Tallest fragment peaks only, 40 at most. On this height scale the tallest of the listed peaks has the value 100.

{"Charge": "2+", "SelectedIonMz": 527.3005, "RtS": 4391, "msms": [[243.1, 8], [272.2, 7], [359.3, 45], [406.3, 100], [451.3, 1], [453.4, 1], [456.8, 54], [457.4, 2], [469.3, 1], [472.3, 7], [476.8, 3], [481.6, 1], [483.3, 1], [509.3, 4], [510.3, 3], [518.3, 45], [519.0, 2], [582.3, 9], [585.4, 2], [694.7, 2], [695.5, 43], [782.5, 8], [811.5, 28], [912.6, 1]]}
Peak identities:
406.3 y7²⁺
456.8 y8²⁺
518.3 precursor-H2O²⁺
359.3 y3
695.5 b6
811.5 y7
582.3 b5
782.5 b7
243.1 b2
272.2 y2
472.3 y4
469.3 b4
Top hit: [+42.0106]-VTPELISPR (almost certain)
Explained intensity: 94%; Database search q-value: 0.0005; Protein: RNA methyltransferase (DEJ46_32075, A0A5P2AYA2); Location: 2-10

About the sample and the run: Sample organism: Streptomyces venezuelae. The study asks how the response regulator MtrA controls development in Streptomyces venezuelae, whose deletion mutant is bald on R2YE but sporulates on MYM agar. Wild-type and mtrA deletion strains were grown on MYM or R2YE (without glucose) agar and compared by TMT-multiplexed proteomics. Conditions of this sample: strain: NRRL B-65442; material: mycelium from agar colonies; time: 5 days; mixed channels: wild type and mtrA deletion, each on MYM agar and R2YE agar; genome: NZ_CP018074.1. Proteolysis was carried out with trypsin. The fragmentation method was CID, and the measurements were made on Orbitrap Eclipse. Fragment tolerance: 0.5 m/z.